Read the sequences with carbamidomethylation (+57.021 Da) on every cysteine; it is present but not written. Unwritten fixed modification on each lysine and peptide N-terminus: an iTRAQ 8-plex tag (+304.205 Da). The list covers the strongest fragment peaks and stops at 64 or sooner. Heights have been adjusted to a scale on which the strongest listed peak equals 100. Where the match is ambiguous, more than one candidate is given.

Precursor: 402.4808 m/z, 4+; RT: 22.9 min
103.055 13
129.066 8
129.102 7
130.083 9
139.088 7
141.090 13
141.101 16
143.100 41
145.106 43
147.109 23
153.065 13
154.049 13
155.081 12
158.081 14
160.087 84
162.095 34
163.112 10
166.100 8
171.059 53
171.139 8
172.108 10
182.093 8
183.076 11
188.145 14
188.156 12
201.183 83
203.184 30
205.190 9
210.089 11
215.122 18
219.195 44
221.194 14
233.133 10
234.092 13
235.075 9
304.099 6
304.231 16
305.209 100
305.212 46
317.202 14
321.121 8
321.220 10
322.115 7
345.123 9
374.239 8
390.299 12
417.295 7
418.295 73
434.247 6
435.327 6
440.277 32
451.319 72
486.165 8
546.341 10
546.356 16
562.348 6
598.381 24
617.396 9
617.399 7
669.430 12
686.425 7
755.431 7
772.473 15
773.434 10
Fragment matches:
451.319  y1
598.381  y2
669.430  y3
418.295  b1
546.356  b2
617.396  b3
686.425  b4-H2O
773.434  b5-H2O
390.299  a1
305.212  cleaved tag
Plausible peptides: {"IQASSM(ox)AFK": "99%"}
Theoretical neutral mass: 1605.9010 Da
Share of listed intensity explained: 22%
Bonds covered: 6 of 8
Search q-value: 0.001
Organism: Mus musculus
Residues the ladder does not order: S4-M6

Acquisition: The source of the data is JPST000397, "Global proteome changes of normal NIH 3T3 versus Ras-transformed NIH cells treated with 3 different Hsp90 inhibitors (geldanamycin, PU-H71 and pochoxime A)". Derived from Mus musculus. Proteins were digested with trypsin. The data come from TripleTOF 5600.